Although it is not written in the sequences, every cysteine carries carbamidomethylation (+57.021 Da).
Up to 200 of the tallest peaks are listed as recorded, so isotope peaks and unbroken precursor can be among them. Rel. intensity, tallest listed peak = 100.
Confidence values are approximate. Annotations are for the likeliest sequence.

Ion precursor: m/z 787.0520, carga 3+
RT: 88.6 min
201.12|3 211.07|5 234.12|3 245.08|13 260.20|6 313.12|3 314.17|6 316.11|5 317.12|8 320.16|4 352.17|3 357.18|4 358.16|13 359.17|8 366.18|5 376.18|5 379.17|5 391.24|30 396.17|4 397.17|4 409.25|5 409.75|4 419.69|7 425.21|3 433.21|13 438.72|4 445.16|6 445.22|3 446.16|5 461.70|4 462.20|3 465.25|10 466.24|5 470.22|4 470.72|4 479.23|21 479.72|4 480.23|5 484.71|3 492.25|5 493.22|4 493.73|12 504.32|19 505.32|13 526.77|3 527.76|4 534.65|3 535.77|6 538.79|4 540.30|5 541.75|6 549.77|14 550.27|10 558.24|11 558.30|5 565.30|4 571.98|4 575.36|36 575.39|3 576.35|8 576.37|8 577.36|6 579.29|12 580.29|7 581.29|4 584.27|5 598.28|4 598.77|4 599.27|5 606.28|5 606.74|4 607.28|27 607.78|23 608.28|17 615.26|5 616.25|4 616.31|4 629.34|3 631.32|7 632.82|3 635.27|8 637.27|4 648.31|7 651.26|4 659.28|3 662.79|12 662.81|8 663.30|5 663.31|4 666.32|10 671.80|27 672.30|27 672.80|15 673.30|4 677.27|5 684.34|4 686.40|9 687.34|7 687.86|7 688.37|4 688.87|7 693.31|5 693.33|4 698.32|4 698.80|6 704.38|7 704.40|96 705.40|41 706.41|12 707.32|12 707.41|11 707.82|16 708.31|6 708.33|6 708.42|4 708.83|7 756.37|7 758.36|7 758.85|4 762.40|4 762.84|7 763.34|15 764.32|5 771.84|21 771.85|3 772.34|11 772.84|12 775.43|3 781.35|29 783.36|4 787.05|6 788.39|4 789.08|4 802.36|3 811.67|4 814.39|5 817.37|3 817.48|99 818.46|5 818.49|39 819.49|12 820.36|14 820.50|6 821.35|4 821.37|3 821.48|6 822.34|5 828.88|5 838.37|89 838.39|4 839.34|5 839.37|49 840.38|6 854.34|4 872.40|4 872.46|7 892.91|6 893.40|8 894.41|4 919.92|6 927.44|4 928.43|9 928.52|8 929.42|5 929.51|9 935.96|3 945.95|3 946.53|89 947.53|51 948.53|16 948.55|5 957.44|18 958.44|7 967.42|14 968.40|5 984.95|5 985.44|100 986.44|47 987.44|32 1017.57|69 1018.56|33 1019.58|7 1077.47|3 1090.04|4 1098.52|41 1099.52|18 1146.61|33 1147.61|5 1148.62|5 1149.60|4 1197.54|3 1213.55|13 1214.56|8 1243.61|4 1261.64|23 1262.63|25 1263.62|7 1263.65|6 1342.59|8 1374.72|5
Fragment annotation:
  260.20 y2 +LK
  391.24 y3 +M
  504.32 y4 +L
  575.36 y5 +A
  704.40 y6 +E
  817.48 y7 +I
  409.25 y7++
  946.53 y8 +E
  1017.57 y9 +A
  1146.61 y10 +E
  1261.64 y11 +D
  631.32 y11++
  1374.72 y12 +L
  687.86 y12++
  666.32 b6
  781.35 b7 +D
  838.37 b8 +G
  419.69 b8++
  985.44 b9 +F
  493.22 b9++
  1098.52 b10 +L
  549.77 b10++
  1213.55 b11 +D
  607.28 b11++
  1342.59 b12 +E
  671.80 b12++
  707.32 b13++ +A
  771.84 b14++ +E
  892.91 b16++ +IE
  928.43 b17++ +A
  984.95 b18++ +L
  686.40 y6-H2O
  928.52 y8-H2O
  929.51 y8-NH3
  465.25 y8-NH3++
  565.30 y10-NH3++
  1243.61 y11-H2O
  648.31 b6-H2O
  763.34 b7-H2O
  764.32 b7-NH3
  820.36 b8-H2O
  821.35 b8-NH3
  967.42 b9-H2O
  968.40 b9-NH3
  484.71 b9-NH3++
  598.28 b11-H2O++
  598.77 b11-NH3++
  662.79 b12-H2O++
  698.32 b13-H2O++
  698.80 b13-NH3++
  762.84 b14-H2O++
  919.92 b17-NH3++
  957.44 a9
  787.05 parent+++
  245.08 int(DE)
  314.17 int(AEI)
  316.11 int(DEA)
  358.16 int(LDE)
  376.18 int(FLD)
  433.21 int(DGFL)
  445.16 int(DEAE)
  409.75 y7++ iso1
  505.32 y4 iso1
  550.27 b10++ iso1
  599.27 b11-NH3++ iso1
  607.78 b11++ iso1
  608.28 b11++ iso2
  663.30 b12-H2O++ iso1
  672.30 b12++ iso1
  672.80 b12++ iso2
  673.30 b12++ iso3
  688.37 y12++ iso1
  688.87 y12++ iso2
  705.40 y6 iso1
  706.41 y6 iso2
  707.41 y6 iso3
  707.82 b13++ iso1
  772.34 b14++ iso1
  772.84 b14++ iso2
  818.49 y7 iso1
  819.49 y7 iso2
  839.37 b8 iso1
  840.38 b8 iso2
  947.53 y8 iso1
  948.53 y8 iso2
  958.44 a9 iso1
  986.44 b9 iso1
  987.44 b9 iso2
  1018.56 y9 iso1
  1099.52 b10 iso1
  1147.61 y10 iso1
  1148.62 y10 iso2
  1214.56 b11 iso1
  1262.63 y11 iso1
Candidate: LH(ox)DINGDGFLDEAEIEALMLK
Posterior probability: 40%
Not ruled out: none found
Precursor neutral mass: 2358.134 Da

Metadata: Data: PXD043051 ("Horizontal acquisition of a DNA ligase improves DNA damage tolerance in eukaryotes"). Organism(s): Adineta vaga. Recorded for this sample: material: whole animal soluble protein extract. Proteins were proteolysed with trypsin. Which instrument? timsTOF Pro.